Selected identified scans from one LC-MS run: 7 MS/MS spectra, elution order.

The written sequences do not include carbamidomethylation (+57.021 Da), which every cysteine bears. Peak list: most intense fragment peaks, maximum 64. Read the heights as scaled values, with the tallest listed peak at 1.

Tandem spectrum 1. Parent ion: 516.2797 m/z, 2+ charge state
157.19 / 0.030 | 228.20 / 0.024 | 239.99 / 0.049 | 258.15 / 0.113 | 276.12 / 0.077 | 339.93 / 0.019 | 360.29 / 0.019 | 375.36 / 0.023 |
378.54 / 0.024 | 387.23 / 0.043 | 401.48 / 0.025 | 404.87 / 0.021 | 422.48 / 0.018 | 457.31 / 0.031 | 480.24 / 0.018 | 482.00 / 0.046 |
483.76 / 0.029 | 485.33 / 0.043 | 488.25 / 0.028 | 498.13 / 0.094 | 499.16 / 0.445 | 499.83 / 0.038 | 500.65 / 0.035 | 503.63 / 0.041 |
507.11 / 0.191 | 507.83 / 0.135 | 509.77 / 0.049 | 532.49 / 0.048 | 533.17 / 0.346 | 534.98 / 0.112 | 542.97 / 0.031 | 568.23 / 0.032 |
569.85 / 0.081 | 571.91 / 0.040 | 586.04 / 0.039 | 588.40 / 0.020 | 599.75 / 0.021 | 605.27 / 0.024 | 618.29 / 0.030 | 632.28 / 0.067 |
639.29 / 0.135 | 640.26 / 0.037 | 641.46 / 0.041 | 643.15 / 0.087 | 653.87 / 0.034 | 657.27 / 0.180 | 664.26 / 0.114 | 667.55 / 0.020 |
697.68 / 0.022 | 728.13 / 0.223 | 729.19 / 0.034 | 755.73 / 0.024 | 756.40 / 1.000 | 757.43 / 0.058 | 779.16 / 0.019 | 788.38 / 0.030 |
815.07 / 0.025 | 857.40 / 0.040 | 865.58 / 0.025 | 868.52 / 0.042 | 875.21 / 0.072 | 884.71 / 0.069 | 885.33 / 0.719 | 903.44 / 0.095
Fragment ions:
y2-18 or y5-18^2 258.15
y2 276.12
b5 499.16
precursor-18^2 507.11
y5 533.17
b7-18 639.29
b7 657.27
b8 756.40
b8 13C 757.43
y9 875.21
b9 885.33
Matches:
1. RGIGDASVEK (near certain)
Elemental formula: C42H74N14O16 | Intensity explained: 58% | Bond coverage: 5 of 9 | Measured neutral mass: 1030.545 Da

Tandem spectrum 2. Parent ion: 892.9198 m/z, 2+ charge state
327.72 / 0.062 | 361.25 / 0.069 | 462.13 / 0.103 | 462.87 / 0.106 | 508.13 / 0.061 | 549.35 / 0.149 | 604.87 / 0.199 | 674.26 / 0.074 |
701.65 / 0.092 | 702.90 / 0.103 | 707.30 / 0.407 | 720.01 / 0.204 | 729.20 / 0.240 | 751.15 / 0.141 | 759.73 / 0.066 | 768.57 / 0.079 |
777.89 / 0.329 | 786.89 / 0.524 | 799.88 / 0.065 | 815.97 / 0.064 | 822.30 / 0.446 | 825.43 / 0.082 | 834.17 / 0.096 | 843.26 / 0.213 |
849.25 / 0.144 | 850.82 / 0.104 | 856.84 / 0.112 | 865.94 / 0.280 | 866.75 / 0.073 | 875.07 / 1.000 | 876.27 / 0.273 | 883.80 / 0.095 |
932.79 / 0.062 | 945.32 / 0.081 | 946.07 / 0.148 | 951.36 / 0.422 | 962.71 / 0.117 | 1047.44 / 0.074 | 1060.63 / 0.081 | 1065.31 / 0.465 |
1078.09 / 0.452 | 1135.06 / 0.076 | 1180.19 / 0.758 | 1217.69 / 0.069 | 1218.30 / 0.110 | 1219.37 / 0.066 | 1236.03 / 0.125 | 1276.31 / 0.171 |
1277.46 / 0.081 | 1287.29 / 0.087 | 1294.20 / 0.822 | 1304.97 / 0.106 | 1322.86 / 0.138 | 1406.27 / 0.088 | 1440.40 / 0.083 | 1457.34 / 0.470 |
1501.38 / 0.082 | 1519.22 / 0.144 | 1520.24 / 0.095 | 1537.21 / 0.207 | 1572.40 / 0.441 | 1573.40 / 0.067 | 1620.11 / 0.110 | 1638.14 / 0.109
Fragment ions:
b3 327.72
y3 361.25
y4 462.13
a4 462.87
b5 604.87
b6-17 702.90
y7 707.30
b6 720.01
y13^2 729.20
y14^2 786.89
b7-18 815.97
y8 822.30
b7 834.17
y15^2 843.26
precursor-18^2 883.80
b8-17 946.07
y9 951.36
y10-18 1047.44
y10 1065.31
b9 1078.09
b10 1135.06
y11 1180.19
b11-18 1218.30
b11-18 13C 1219.37
b11 1236.03
y12-18 1276.31
y12-18 13C 1277.46
y12 1294.20
b13-18 1406.27
y13-17 1440.40
y13 1457.34
b14 1537.21
y14 1572.40
y14 13C 1573.40
Matches:
1. VLDYNDNEDGTSTLTK (near certain)
Elemental formula: C74H117N19O32 | Intensity explained: 65% | Bond coverage: 14 of 15 | Measured neutral mass: 1783.825 Da

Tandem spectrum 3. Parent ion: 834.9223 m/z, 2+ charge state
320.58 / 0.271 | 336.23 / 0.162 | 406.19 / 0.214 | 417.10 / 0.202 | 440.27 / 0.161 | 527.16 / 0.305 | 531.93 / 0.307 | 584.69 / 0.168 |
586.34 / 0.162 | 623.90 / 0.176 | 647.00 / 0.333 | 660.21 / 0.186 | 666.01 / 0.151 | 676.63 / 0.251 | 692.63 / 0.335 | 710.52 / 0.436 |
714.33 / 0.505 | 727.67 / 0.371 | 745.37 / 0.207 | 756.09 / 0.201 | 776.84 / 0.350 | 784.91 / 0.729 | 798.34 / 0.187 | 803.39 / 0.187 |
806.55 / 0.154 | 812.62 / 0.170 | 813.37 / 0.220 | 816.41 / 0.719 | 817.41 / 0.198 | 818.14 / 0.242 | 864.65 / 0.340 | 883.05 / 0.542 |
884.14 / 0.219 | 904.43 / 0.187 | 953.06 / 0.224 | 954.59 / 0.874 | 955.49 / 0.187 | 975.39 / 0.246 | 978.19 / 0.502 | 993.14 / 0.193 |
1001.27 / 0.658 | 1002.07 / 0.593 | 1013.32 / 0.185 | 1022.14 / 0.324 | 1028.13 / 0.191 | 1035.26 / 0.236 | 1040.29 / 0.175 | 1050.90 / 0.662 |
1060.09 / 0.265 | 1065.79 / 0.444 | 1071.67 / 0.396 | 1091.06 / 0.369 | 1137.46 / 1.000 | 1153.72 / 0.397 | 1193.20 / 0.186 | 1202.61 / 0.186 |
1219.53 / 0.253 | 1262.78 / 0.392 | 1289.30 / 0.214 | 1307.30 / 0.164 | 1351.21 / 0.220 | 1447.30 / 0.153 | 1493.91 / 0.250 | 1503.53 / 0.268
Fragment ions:
b5 531.93
b6 647.00
y14^2 727.67
b9 904.43
y10 1022.14
y11 1137.46
y13-18 1289.30
y13 1307.30
b14-18 1447.30
Matches:
1. TLM[Oxidation]AVDSAVM[Oxidation]VIDSGK (very likely)
Elemental formula: C69H121N17O26S2 | Intensity explained: 15% | Bond coverage: 5 of 15 | Measured neutral mass: 1667.830 Da

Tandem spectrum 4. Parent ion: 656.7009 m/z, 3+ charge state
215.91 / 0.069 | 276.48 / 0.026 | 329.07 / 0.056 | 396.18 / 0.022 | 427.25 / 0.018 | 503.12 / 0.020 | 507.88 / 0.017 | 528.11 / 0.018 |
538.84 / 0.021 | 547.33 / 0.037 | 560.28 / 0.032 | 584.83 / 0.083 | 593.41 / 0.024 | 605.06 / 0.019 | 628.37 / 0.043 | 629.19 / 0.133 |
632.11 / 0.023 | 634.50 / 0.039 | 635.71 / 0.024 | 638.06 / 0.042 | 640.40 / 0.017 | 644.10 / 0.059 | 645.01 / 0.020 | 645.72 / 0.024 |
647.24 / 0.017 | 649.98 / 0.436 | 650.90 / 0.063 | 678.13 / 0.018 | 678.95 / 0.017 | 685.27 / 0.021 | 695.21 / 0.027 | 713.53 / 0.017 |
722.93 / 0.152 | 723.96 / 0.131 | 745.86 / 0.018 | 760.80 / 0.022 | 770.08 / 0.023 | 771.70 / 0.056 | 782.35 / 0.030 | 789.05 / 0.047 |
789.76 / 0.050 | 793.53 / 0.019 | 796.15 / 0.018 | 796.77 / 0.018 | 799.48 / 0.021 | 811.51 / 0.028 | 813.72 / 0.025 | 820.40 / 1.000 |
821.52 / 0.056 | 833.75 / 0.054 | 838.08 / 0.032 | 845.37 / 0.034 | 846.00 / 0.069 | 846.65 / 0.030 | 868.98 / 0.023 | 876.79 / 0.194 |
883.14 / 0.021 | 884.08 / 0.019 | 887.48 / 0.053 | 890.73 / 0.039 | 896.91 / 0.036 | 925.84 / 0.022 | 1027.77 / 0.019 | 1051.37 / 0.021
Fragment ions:
b3 329.07
y5-17 628.37
y10^2 629.19
y14^2 820.40
y15^2 876.79
Matches:
1. TNIPVGELLEKEQTQLR (very likely)
Elemental formula: C85H146N24O29 | Intensity explained: 37% | Bond coverage: 3 of 16 | Measured neutral mass: 1967.081 Da

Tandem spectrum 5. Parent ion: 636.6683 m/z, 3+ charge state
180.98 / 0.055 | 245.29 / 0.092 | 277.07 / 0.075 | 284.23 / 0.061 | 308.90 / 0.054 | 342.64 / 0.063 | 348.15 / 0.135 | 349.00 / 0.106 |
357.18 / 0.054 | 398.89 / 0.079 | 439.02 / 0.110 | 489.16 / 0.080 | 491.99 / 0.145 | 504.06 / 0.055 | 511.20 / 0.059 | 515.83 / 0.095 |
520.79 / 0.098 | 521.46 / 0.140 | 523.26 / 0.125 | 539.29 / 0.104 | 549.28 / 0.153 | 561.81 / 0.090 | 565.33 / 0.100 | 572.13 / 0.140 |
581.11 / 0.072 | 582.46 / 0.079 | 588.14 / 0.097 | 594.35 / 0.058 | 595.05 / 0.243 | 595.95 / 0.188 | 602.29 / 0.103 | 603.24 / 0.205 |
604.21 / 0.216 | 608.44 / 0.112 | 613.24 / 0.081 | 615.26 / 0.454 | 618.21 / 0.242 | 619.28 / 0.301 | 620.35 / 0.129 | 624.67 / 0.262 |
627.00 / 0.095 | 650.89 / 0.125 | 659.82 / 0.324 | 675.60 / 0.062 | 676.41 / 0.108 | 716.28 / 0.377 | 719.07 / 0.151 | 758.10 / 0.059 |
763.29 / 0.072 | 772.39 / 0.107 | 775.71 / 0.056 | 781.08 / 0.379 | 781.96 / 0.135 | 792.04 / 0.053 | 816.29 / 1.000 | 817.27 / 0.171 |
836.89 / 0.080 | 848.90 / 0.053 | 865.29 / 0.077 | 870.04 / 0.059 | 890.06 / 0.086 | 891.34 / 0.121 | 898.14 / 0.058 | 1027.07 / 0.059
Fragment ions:
b2 277.07
b3 348.15
y8^2 511.20
b10^2 582.46
y5-17 615.26
y11^2 659.82
y12^2 716.28
y13^2 781.08
y14^2 816.29
Matches:
1. M[Oxidation]EAELEAPYILITDRK (very likely)
Elemental formula: C84H138N20O28S | Intensity explained: 32% | Bond coverage: 6 of 15 | Measured neutral mass: 1906.983 Da

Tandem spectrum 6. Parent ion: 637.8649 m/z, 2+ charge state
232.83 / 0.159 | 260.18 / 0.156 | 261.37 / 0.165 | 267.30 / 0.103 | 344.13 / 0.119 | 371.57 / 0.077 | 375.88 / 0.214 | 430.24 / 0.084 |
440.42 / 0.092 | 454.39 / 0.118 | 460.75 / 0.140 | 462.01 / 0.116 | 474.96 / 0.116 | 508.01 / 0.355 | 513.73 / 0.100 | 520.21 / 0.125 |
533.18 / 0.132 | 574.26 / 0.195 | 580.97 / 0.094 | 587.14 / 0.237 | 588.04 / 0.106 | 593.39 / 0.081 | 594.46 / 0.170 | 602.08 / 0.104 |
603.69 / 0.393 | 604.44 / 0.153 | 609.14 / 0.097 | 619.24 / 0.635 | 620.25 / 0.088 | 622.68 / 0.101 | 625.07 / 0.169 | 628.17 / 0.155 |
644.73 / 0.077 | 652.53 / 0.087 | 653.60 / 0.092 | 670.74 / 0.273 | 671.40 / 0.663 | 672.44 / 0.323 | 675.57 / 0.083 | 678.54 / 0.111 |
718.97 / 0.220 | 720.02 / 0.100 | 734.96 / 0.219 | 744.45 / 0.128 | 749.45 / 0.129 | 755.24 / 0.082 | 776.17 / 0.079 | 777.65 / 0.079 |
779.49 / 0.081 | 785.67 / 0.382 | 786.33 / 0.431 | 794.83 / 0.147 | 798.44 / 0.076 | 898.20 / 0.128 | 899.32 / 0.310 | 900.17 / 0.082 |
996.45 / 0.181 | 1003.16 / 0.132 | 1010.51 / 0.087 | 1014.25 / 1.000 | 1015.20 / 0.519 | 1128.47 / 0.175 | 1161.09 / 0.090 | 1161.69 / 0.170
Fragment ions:
y2 260.18
b3 375.88
y8^2 508.01
y4 574.26
y5 671.40
y5 13C 672.44
y6 786.33
y7 899.32
y7 13C 900.17
y8-18 996.45
y8 1014.25
y8 13C 1015.20
b9 1128.47
y9 1161.69
Matches:
1. LFDIDPWKIK (near certain)
Elemental formula: C63H95N13O15 | Intensity explained: 40% | Bond coverage: 8 of 9 | Measured neutral mass: 1273.715 Da

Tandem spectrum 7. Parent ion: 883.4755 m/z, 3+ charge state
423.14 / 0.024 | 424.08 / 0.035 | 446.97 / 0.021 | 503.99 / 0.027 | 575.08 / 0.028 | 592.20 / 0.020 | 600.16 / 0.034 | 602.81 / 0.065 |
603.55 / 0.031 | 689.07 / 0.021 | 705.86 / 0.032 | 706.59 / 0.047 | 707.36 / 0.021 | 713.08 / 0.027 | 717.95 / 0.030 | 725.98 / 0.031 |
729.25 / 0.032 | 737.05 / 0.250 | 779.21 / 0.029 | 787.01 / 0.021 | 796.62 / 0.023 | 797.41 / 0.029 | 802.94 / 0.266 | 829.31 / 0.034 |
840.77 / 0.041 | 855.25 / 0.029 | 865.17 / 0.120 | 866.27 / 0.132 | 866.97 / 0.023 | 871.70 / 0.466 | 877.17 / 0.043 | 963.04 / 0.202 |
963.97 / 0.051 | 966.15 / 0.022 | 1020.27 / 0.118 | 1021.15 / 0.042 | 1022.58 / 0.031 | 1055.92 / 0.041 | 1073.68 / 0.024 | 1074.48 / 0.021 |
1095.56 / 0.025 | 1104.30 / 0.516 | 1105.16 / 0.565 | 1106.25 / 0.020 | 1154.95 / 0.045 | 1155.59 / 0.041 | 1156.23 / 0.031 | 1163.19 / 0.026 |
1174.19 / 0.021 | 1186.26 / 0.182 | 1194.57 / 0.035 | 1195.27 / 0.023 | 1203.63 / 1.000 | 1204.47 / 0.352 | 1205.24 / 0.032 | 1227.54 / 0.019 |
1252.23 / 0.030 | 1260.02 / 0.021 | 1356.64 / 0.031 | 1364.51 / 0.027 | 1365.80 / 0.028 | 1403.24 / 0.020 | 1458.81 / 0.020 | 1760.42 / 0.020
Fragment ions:
b4-18 423.14
b6-17 592.20
y20^3 737.05
y13^2 779.21
y22^3 802.94
y7 871.70
y15^2 877.17
y17^2 963.04
y18^2 1020.27
y20^2 1104.30
b22-18^2 1186.26
y22^2 1203.63
y10 1227.54
y11 1356.64
Matches:
1. QNPTPADGDPVVTEQDIQKIIEIK (near certain)
Elemental formula: C115H190N30O41 | Intensity explained: 55% | Bond coverage: 9 of 23 | Measured neutral mass: 2647.405 Da

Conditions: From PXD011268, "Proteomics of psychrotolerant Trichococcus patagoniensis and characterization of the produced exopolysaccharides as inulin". Origin (species): Trichococcus patagoniensis. Sample details: strain: DSM 18806T; material: cells; treatment: growth at 0 °C; extract: French press lysate, in-gel tryptic digest; fraction: gel slice b. The peptides come from proteins digested with trypsin. The mass spectrometer used was LTQ Orbitrap, with CID as the fragmentation method. Expect fragment mass errors of up to 0.5 m/z.